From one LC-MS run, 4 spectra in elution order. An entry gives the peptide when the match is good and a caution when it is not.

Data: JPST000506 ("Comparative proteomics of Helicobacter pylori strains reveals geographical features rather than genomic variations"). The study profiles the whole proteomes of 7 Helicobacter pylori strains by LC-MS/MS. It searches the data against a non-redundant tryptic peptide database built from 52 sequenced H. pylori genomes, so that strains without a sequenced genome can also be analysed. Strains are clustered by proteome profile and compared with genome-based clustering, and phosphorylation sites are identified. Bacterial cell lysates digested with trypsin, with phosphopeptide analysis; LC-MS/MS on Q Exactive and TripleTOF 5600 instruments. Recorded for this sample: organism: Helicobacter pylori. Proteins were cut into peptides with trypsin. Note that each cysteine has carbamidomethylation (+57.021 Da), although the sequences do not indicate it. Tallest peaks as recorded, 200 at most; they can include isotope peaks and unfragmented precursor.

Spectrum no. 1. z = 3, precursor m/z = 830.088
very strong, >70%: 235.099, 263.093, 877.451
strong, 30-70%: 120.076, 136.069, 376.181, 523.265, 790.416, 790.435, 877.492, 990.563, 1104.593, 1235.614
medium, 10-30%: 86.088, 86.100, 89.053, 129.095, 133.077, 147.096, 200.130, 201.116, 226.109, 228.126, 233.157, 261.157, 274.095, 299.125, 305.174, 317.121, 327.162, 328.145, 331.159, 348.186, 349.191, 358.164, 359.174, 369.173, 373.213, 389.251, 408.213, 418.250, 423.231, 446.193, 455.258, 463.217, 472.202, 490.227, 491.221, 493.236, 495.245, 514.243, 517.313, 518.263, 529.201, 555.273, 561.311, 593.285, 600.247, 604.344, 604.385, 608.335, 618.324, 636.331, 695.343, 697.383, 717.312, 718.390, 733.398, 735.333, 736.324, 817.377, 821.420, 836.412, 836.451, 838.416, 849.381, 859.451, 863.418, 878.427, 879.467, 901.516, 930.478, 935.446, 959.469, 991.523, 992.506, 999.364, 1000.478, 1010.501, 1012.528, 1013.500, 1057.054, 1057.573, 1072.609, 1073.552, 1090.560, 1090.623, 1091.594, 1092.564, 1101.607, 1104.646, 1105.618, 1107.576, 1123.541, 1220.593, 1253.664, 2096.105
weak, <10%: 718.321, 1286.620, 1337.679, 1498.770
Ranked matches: {"DFIFLKPQTYMNLSGESVLSAK": "90%"}
Annotated peaks:
877.451 → y9
376.181 → b3
1235.614 → y12
790.435 → y8
990.563 → y10
523.265 → b4
1104.593 → y11
455.258 → internal KPQT
490.227 → internal PQTY
618.324 → y12++
636.331 → b5
1057.054 → y19++
733.398 → y7
859.451 → y9-H2O
348.186 → a3
2096.105 → y19-NH3
1073.552 → b9-NH3
1092.564 → b19++
878.427 → b15++
359.174 → internal MNL
1253.664 → b10

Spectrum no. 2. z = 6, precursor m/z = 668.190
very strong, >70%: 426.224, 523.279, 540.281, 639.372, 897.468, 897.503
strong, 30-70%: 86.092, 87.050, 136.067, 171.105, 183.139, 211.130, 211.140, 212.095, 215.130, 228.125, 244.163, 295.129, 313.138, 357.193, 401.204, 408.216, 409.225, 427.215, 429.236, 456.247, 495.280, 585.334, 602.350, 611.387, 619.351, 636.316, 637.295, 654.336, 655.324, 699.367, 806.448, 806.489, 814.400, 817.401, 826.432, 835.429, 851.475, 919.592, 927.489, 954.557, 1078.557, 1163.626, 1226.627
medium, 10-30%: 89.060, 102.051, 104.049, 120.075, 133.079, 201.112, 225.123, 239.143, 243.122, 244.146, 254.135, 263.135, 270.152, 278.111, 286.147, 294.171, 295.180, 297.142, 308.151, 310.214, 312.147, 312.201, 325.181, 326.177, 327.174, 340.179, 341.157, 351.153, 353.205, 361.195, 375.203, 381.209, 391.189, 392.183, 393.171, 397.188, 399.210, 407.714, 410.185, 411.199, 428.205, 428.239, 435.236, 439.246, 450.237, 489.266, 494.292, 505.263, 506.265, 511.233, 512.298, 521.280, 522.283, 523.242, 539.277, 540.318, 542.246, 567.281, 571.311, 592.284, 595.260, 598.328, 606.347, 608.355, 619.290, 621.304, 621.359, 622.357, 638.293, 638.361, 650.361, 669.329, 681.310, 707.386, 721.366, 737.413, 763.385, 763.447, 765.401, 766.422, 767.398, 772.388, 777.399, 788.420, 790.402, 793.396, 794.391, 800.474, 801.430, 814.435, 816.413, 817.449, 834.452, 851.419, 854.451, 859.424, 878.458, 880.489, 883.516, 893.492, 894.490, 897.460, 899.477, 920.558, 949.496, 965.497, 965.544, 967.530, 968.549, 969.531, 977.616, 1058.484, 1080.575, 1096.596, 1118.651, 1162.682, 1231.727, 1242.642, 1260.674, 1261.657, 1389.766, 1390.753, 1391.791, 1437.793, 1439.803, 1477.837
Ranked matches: {"ELSPLVPATGTLNPTLNPTLNPTLNPLEQAPTNPLMPK": "60%"}
Annotated peaks:
639.372 → b6
897.503 → y8
540.281 → y10-NH3++
585.334 → y5
1078.557 → y10-H2O
244.163 → y2
427.215 → b4
357.193 → y3-H2O
699.367 → y6
312.147 → b3-H2O
621.359 → b6-H2O
1390.753 → b14
375.203 → y3
225.123 → b2-H2O
104.049 → imm(M)

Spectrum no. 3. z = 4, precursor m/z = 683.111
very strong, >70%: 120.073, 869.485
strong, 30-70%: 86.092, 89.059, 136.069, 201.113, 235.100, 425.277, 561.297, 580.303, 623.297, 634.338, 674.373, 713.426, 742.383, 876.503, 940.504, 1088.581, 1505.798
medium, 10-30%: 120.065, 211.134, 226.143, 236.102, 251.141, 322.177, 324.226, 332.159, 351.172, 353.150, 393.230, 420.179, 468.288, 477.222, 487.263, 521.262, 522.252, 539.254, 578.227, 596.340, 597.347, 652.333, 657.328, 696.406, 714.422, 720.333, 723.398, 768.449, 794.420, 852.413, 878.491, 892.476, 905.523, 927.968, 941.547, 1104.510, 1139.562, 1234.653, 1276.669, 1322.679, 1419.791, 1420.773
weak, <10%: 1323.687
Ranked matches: {"NKPLIFYFSISPSFFATTAQHLAK isolated at M+1": "75%", "DKPLIFYFSISPSFFATTAQHLAK": "10%"}
More than one peptide fits the precursor and some of the fragments.
Annotated peaks (top candidate):
869.485 → y8
713.426 → b6
1505.798 → y14
940.504 → y9
876.503 → b7
768.449 → y7
324.226 → internal PLI
1234.653 → y11
652.333 → y12-H2O++
468.288 → y4
597.347 → y5 isotope
596.340 → y5
332.159 → internal PSF
696.406 → b6-NH3

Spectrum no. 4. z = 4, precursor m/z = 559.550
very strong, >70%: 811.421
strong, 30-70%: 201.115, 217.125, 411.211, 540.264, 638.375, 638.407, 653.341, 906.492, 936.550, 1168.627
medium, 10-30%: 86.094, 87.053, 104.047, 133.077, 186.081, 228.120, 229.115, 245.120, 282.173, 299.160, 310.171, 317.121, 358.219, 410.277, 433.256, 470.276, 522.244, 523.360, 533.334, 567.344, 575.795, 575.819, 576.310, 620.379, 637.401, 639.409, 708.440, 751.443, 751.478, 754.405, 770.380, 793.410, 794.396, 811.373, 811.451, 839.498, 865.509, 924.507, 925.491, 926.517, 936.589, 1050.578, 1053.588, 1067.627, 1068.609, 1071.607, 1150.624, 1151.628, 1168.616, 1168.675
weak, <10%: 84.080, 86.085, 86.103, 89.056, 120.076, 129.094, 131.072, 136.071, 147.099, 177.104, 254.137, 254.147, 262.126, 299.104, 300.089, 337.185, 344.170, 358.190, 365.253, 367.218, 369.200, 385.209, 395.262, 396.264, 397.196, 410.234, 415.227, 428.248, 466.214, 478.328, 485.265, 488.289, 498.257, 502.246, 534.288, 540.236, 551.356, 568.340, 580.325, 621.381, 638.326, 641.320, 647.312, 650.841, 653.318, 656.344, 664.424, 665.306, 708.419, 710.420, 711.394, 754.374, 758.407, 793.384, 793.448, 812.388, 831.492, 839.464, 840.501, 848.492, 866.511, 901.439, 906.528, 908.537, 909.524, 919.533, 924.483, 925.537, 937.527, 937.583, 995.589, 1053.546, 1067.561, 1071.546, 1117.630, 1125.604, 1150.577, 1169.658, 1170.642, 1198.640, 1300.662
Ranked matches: {"DIKPLALNAMPFLGTLETYK": "99%"}
Annotated peaks:
811.421 → y7
638.375 → b6
936.550 → b9
1168.627 → y10
906.492 → y8-H2O
540.264 → y4
653.341 → y5
865.509 → b8
410.277 → internal KPLA
310.171 → y2
754.405 → y6
86.094 → imm(L/I)
576.310 → y10-NH3++
567.344 → b5
751.478 → b7
433.256 → b8++
924.507 → y8
793.410 → y7-H2O
620.379 → b6-H2O
575.819 → y10-H2O++
229.115 → b2
794.396 → y7-NH3
1150.624 → y10-H2O
1050.578 → b10-NH3
522.244 → y4-H2O
84.080 → imm(K-NH3)
1053.546 → y9-H2O
839.464 → b16-H2O++
919.533 → b9-NH3
641.320 → y11-H2O++
848.492 → b16++
866.511 → b8 isotope
262.126 → y4-NH3++
534.288 → b10++
395.262 → internal PLAL
621.381 → b6-H2O isotope